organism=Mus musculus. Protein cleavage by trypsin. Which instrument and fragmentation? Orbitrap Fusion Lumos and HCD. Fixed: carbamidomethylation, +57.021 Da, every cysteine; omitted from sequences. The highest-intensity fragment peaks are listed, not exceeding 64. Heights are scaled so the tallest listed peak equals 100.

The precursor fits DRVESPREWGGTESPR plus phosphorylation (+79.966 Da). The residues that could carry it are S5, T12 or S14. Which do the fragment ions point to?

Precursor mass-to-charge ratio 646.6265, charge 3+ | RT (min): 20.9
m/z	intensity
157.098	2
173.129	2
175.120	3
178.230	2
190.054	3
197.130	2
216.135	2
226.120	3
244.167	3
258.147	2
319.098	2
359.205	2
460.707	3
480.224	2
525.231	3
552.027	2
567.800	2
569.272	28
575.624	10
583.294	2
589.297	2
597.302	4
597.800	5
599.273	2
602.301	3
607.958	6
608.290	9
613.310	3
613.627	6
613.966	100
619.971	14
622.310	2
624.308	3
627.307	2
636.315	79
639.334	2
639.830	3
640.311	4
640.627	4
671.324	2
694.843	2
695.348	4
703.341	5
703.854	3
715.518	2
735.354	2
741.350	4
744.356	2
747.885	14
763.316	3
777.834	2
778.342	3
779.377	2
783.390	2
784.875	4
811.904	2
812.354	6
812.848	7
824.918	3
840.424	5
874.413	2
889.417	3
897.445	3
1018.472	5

The peptide is DRVES(+79.97)PREWGGTESPR; the site is S5. The ion evidence from y11++ at 636.315, y7 at 703.341 and y9 at 1018.472 matches a modified S5 and not a modification on T12. There is a fit between y11++ at 636.315, y7 at 703.341 and y9 at 1018.472 and S5, and none between y11++ at 636.315, y7 at 703.341 and y9 at 1018.472 and S14.

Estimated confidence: 0.99
Ions assigned: 175.12 -> y1, 359.21 -> y3, 589.30 -> y5, 703.34 -> y7, 889.42 -> y8, 1018.47 -> y9, 636.32 -> y11++, 460.71 -> b7++, 525.23 -> b8++, 627.31 -> y11-H2O++, 735.35 -> y13-H3PO4++, 784.88 -> y14-H3PO4++, 569.27 -> b5-H3PO4, 741.35 -> b13-H3PO4++, 613.97 -> prec-H3PO4+++, 640.63 -> prec-H2O+++